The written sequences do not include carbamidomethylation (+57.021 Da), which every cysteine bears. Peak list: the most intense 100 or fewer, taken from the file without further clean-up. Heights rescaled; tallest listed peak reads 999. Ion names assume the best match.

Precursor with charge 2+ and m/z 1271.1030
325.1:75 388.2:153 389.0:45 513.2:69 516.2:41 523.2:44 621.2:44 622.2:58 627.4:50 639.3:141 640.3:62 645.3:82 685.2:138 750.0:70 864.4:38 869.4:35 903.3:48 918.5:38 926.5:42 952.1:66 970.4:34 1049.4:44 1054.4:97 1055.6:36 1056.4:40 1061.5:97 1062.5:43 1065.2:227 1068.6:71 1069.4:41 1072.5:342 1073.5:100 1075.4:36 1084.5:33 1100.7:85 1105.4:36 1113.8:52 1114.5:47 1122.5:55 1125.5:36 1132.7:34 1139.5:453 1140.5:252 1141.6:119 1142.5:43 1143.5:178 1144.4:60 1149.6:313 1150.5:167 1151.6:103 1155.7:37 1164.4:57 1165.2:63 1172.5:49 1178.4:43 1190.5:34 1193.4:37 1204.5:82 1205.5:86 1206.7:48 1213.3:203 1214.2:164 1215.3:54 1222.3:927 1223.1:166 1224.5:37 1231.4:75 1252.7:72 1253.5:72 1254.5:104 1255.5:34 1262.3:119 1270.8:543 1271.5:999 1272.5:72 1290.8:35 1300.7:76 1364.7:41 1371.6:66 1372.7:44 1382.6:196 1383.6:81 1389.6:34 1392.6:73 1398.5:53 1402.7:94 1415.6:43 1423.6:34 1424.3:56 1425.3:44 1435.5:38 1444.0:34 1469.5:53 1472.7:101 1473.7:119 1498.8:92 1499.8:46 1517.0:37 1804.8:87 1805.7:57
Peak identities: 388.2 y4+ | 516.2 y5+ +K | 645.3 y6+ +E | 918.5 y9+ +GTD | 1072.5 y11+ +PG | 1143.5 y12+ +A | 1382.6 y15+ +PAA | 952.1 y19++ | 639.3 b6+ | 864.4 b8+ +PQ | 1398.5 b13+ | 1469.5 b14+ +A | 1054.4 y11-H2O+ | 1125.5 y12-H2O+ | 1364.7 y15-H2O+ | 1804.8 y19-H3PO4+ | 1065.2 y22-H3PO4++ | 1100.7 y23-H3PO4++ | 1204.5 y24-H2O++ | 621.2 b6-H2O+ | 622.2 b6-NH3+ | 1061.5 b10-H3PO4+ | 1300.7 b13-H3PO4+ | 1371.6 b14-H3PO4+ | 1222.3 parent-H3PO4++ | 1262.3 parent-H2O++ | 389.0 y4+ isotope | 640.3 b6+ isotope | 1062.5 b10-H3PO4+ isotope | 1073.5 y11+ isotope | 1144.4 y12+ isotope | 1372.7 b14-H3PO4+ isotope | 1383.6 y15+ isotope
Candidate: DKAPVQPQQS(ph)PAAAPGGTDEKPSGK
Est. probability: 99%
Could also be: none
Chemical formula: C104H170N31O41P | Monoisotopic mass: 2540.1908 Da | Mass error: +0.3 ppm | Precursor neutral mass: 2540.191 Da

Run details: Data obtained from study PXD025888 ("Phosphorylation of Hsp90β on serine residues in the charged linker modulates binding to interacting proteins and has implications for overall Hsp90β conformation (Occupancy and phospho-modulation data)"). Species of origin: Homo sapiens. Spectrometer: Orbitrap Fusion. Fragment tolerance: 0.5 m/z.